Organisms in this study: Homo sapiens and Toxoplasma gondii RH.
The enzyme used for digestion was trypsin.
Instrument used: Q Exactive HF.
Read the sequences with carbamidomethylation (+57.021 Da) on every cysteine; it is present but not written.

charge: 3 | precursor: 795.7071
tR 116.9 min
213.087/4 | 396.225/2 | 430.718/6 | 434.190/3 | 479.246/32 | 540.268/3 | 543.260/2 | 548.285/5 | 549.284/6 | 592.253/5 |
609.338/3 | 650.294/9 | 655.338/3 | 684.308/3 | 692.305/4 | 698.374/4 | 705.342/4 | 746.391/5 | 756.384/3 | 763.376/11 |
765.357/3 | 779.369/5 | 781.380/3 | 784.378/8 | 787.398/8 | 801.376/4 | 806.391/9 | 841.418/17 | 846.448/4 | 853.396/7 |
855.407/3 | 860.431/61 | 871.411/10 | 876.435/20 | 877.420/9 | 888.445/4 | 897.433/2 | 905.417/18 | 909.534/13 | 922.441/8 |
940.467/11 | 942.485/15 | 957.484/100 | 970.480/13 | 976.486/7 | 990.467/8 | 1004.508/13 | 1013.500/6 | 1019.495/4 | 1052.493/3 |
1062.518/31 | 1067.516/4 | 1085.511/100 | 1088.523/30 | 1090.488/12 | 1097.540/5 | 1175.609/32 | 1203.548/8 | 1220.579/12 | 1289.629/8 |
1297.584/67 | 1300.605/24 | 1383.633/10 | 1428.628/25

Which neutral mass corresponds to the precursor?
Subtract 1.00728 from the m/z and multiply the result by 3: 2384.099 Da.

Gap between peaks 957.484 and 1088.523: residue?
Difference 131.039, in line with methionine (M) (residue mass 131.040).

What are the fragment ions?
int. DP	213.087
y7++	430.718
y8++	479.246
b10++	543.260
y5	650.294
b6	655.338
int. PPLSCE	684.308
a7	756.384
y6	763.376
b7	784.378
y14++	801.376
b8-H2O	853.396
y7	860.431
b8	871.411
y8	957.484
b9	970.480
b10	1085.511
y9	1088.523
y10	1203.548
b12	1297.584
y11	1300.605
b13	1428.628

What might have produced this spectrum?
AGRPLCESVDPDMPPLSCEVR (confidence 99%)
Probably co-isolated: NVTVIGQETVPFER (2+), giving y4 548.285, b9 942.485, y9 1062.518, y10 1175.609